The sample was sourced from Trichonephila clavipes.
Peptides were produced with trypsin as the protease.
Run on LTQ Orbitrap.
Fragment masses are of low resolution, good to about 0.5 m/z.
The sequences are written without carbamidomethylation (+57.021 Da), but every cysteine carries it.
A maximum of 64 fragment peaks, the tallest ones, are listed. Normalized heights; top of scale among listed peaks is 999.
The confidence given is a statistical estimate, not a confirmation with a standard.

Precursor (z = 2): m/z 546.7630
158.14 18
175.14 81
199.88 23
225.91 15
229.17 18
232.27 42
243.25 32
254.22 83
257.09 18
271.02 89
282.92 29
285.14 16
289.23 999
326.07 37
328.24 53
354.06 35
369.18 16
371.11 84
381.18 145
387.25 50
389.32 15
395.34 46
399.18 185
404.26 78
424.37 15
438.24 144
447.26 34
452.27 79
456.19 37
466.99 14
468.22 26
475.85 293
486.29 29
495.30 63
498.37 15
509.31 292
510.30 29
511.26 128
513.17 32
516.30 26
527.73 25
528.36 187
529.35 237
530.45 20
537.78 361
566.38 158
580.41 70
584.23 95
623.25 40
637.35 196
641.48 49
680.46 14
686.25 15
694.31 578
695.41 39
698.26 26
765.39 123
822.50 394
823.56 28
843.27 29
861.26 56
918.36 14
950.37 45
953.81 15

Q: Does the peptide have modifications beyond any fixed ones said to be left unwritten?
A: None.

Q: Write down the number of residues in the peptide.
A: The peptide has 14 residues.

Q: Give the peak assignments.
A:
| m/z | ion |
|---|---|
| 175.14 | y1 |
| 232.27 | y2 |
| 243.25 | a4 |
| 271.02 | b4 |
| 328.24 | b5 |
| 381.18 | b6-18 |
| 395.34 | y3 |
| 399.18 | b6 |
| 438.24 | b7-18 |
| 447.26 | y11^2+ |
| 452.27 | y4 |
| 456.19 | b7 |
| 475.85 | y12^2+ |
| 495.30 | b8-18 |
| 509.31 | y5 |
| 510.30 | y5 M+1 |
| 511.26 | y13^2+ |
| 513.17 | b8 |
| 537.78 | parent-18^2+ |
| 566.38 | b9-18 |
| 580.41 | y6 |
| 584.23 | b9 |
| 623.25 | b10-18 |
| 637.35 | y7 |
| 694.31 | y8 |
| 695.41 | y8 M+1 |
| 698.26 | b11 |
| 765.39 | y9 |
| 822.50 | y10 |
| 823.56 | y10 M+1 |

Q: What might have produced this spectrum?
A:
1. AAGAGAGGAGGYGR (prob. 99%)

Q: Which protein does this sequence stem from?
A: Mijor ampullate spidroin 1A variant 1 (MiSp1A1, A0A8X6WG66), residues 280 to 293; it is shared, with other genes numbering 4.

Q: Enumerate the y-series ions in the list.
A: y1, y2, y3, y4, y5, y6, y7, y8, y9, y10, y11, y12 and y13.

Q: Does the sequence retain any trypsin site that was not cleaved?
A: Count: 0.

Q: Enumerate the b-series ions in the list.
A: b4, b5, b6, b7, b8, b9 and b11.